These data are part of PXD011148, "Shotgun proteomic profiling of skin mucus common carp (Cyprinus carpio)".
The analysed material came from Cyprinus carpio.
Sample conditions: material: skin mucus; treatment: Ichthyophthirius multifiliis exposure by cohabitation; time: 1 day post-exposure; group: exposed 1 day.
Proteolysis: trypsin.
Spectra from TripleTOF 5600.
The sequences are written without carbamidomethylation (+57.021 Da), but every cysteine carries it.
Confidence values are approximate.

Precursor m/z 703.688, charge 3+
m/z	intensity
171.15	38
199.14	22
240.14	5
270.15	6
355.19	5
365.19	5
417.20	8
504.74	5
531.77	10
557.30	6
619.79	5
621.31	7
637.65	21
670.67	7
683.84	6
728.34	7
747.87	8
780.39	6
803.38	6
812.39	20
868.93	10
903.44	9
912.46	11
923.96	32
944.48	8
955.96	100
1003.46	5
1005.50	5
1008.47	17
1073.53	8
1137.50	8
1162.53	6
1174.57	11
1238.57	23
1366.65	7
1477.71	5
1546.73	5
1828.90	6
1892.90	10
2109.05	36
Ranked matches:
1. VVSSIEQKTEGSDKQQM(ox)AK (99%)
Calculated monoisotopic mass: 2108.0419 Da
Explained intensity: 89%
Bonds covered: 12 of 18
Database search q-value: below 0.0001
Stretches of unproven order: G11-K14, M17-K19
Marked peaks: 955.96 y17^2, 171.15 a2, 2109.05 prec, 923.96 y17-CH4SO^2, 1238.57 y11, 199.14 b2, 637.65 y17^3, 812.39 y14^2, 1008.47 y9, 912.46 y16^2, 1174.57 y11-CH4SO, 868.93 y15^2, 1892.90 y17-H2O, 903.44 y16-H2O^2, 1073.53 y10-CH4SO, 417.20 int SSIE, 944.48 y9-CH4SO, 1137.50 y10, 747.87 y13^2, 621.31 y5, 1366.65 y12, 670.67 y18^3, 803.38 y14-H2O^2, 683.84 y12^2, 780.39 y14-CH4SO^2, 1005.50 y18^2, 365.19 y3, 504.74 y9^2, 619.79 y11^2, 1477.71 y13-NH3, 355.19 b4-H2O